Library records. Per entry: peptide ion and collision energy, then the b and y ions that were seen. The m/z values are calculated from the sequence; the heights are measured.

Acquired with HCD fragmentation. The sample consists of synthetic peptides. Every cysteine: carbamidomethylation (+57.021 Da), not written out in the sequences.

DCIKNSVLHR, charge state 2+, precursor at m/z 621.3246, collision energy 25
563.811 (rel. 100) (y9 2+)
725.405 (rel. 83) (y6)
853.500 (rel. 62) (y7)
276.065 (rel. 56) (b2)
175.119 (rel. 43) (y1)
611.362 (rel. 28) (y5)
1067.530 (rel. 27) (b9)
389.149 (rel. 26) (b3)
425.262 (rel. 23) (y3)
312.178 (rel. 21) (y2)
483.796 (rel. 20) (y8 2+)
427.254 (rel. 18) (y7 2+)
966.584 (rel. 18) (y8)
817.387 (rel. 10) (b7)
930.471 (rel. 8) (b8)
524.330 (rel. 7) (y4)

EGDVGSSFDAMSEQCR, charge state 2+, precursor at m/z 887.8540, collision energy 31
679.283 (rel. 100) (y5)
1374.541 (rel. 98) (y12)
881.360 (rel. 89) (y7)
996.387 (rel. 65) (y8)
302.098 (rel. 60) (b3)
1230.488 (rel. 57) (y10)
1143.456 (rel. 50) (y9)
810.323 (rel. 43) (y6)
1317.520 (rel. 36) (y11)
175.119 (rel. 23) (y1)
335.150 (rel. 15) (y2)
463.208 (rel. 12) (y3)
592.251 (rel. 11) (y4)

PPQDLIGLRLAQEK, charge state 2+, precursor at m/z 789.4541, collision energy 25
740.928 (rel. 100) (y13 2+)
716.401 (rel. 66) (b13 2+)
438.198 (rel. 37) (b4)
692.401 (rel. 34) (y12 2+)
1140.710 (rel. 33) (y10)
914.542 (rel. 29) (y8)
1027.626 (rel. 11) (y9)
147.113 (rel. 9) (y1)
1255.737 (rel. 8) (y11)
551.282 (rel. 8) (b5)
834.472 (rel. 7) (b8)
323.171 (rel. 6) (b3)
664.366 (rel. 6) (b6)
276.155 (rel. 6) (y2)

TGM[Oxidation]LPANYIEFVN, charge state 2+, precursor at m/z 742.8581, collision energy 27
1106.519 (rel. 100) (b10)
1253.587 (rel. 58) (b11)
133.061 (rel. 57) (y1)
232.129 (rel. 36) (y2)
864.392 (rel. 35) (b8)
306.112 (rel. 28) (b3)
977.476 (rel. 28) (b9)
419.196 (rel. 24) (b4)
1066.520 (rel. 13) (y9)
379.198 (rel. 12) (y3)
701.329 (rel. 10) (b7)
1352.656 (rel. 9) (b12)
508.240 (rel. 9) (y4)
587.286 (rel. 7) (b6)
621.324 (rel. 3) (y5)

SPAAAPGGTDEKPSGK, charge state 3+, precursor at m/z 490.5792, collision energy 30
536.767 (rel. 100) (y11 2+)
572.286 (rel. 26) (y12 2+)
185.092 (rel. 12) (b2)
388.219 (rel. 11) (y4)
256.129 (rel. 11) (b3)
607.804 (rel. 10) (y13 2+)
1072.527 (rel. 9) (y11)
327.166 (rel. 9) (b4)
643.323 (rel. 9) (y14 2+)
147.113 (rel. 7) (y1)
398.203 (rel. 7) (b5)
645.357 (rel. 7) (y6)
975.474 (rel. 5) (y10)
516.314 (rel. 4) (y5)
488.241 (rel. 4) (y10 2+)
760.384 (rel. 4) (y7)
323.182 (rel. 3) (y6 2+)

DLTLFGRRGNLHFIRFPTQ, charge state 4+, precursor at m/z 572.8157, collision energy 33
714.729 (rel. 100) (b18 3+)
690.878 (rel. 57) (b12 2+)
147.076 (rel. 51) (y1)
687.382 (rel. 42) (y17 3+)
622.349 (rel. 36) (b11 2+)
229.118 (rel. 31) (b2)
599.673 (rel. 28) (b15 3+)
648.695 (rel. 15) (b16 3+)
908.499 (rel. 15) (y7)
761.430 (rel. 15) (y6)
648.346 (rel. 12) (y5)
460.921 (rel. 11) (b12 3+)
565.807 (rel. 9) (b10 2+)
764.413 (rel. 6) (b13 2+)
381.219 (rel. 6) (y6 2+)
653.699 (rel. 6) (y16 3+)
480.275 (rel. 5) (b8 2+)
509.944 (rel. 3) (b13 3+)
616.004 (rel. 3) (y15 3+)
330.166 (rel. 3) (b3)

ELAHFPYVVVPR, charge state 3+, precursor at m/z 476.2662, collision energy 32
470.309 (rel. 100) (y4)
272.172 (rel. 35) (y2)
569.377 (rel. 35) (y5)
371.240 (rel. 32) (y3)
598.298 (rel. 17) (b5)
175.119 (rel. 12) (y1)
858.414 (rel. 10) (b7)
451.230 (rel. 7) (b4)
829.493 (rel. 7) (y7)
732.440 (rel. 5) (y6)
695.351 (rel. 3) (b6)
957.483 (rel. 3) (b8)
976.561 (rel. 2) (y8)
348.179 (rel. 1) (b6 2+)
235.658 (rel. 1) (y4 2+)
415.250 (rel. 1) (y7 2+)
243.134 (rel. 1) (b2)
186.124 (rel. 1) (y3 2+)
299.653 (rel. 1) (b5 2+)
1056.551 (rel. 1) (b9)
136.589 (rel. 1) (y2 2+)
479.245 (rel. 1) (b8 2+)
285.192 (rel. 1) (y5 2+)
557.314 (rel. 1) (y9 2+)
429.711 (rel. 1) (b7 2+)
488.784 (rel. 1) (y8 2+)
592.832 (rel. 1) (y10 2+)

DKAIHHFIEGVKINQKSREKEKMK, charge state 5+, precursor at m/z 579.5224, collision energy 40
147.113 (rel. 100) (y1)
278.153 (rel. 59) (y2)
565.309 (rel. 51) (b5)
759.925 (rel. 40) (y12 2+)
703.383 (rel. 39) (y11 2+)
244.129 (rel. 31) (b2)
823.972 (rel. 28) (y13 2+)
459.254 (rel. 24) (b12 3+)
315.166 (rel. 24) (b3)
535.291 (rel. 19) (y4)
431.243 (rel. 18) (y10 3+)
406.248 (rel. 18) (y3)
702.368 (rel. 15) (b6)
518.284 (rel. 14) (y8 2+)
646.361 (rel. 13) (y10 2+)
966.538 (rel. 11) (y16 2+)
546.285 (rel. 11) (b9 2+)
425.222 (rel. 11) (b7 2+)
1035.562 (rel. 11) (y8)
574.796 (rel. 10) (b10 2+)
902.017 (rel. 10) (y15 2+)
428.250 (rel. 9) (b4)
849.437 (rel. 8) (b7)

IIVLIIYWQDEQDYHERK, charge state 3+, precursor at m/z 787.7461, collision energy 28
1068.031 (rel. 100) (y16 2+)
905.413 (rel. 87) (y13 2+)
227.175 (rel. 73) (b2)
1018.497 (rel. 67) (y15 2+)
961.955 (rel. 63) (y14 2+)
848.871 (rel. 57) (y12 2+)
326.244 (rel. 53) (b3)
767.339 (rel. 36) (y11 2+)
439.328 (rel. 32) (b4)
674.300 (rel. 21) (y10 2+)
147.113 (rel. 20) (y1)
732.379 (rel. 12) (y5)
1104.507 (rel. 10) (y8)
1124.573 (rel. 7) (y17 2+)
552.412 (rel. 6) (b5)
975.464 (rel. 4) (y7)
610.271 (rel. 4) (y9 2+)

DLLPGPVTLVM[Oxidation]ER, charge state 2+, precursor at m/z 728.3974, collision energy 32
557.800 (rel. 100) (y10 2+)
1114.593 (rel. 53) (y10)
229.118 (rel. 49) (b2)
764.397 (rel. 45) (y6)
480.763 (rel. 38) (y8 2+)
1017.540 (rel. 24) (y9)
663.349 (rel. 15) (y5)
960.518 (rel. 15) (y8)
550.265 (rel. 15) (y4)
614.342 (rel. 9) (y11 2+)
863.466 (rel. 9) (y7)
509.273 (rel. 7) (y9 2+)
342.202 (rel. 5) (b3)
451.197 (rel. 5) (y3)
175.119 (rel. 4) (y1)
304.162 (rel. 2) (y2)
593.329 (rel. 1) (b6)
1227.677 (rel. 1) (y11)
439.255 (rel. 1) (b4)
432.236 (rel. 1) (y7 2+)

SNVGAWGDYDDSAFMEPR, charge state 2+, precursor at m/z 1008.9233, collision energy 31
1402.558 (rel. 100) (y12)
272.172 (rel. 60) (y2)
1588.637 (rel. 57) (y13)
202.082 (rel. 49) (b2)
837.392 (rel. 39) (y7)
1230.510 (rel. 38) (y10)
952.419 (rel. 27) (y8)
1716.696 (rel. 25) (y15)
1067.446 (rel. 23) (y9)
1345.536 (rel. 22) (y11)
401.214 (rel. 19) (y3)
679.323 (rel. 17) (y5)
429.209 (rel. 13) (b5)
532.255 (rel. 12) (y4)
1659.674 (rel. 11) (y14)
358.172 (rel. 10) (b4)
750.360 (rel. 8) (y6)
301.151 (rel. 8) (b3)
615.289 (rel. 8) (b6)
175.119 (rel. 5) (y1)
794.822 (rel. 4) (y13 2+)
672.310 (rel. 2) (b7)
1815.764 (rel. 2) (y16)
787.337 (rel. 1) (b8)
908.386 (rel. 1) (y16 2+)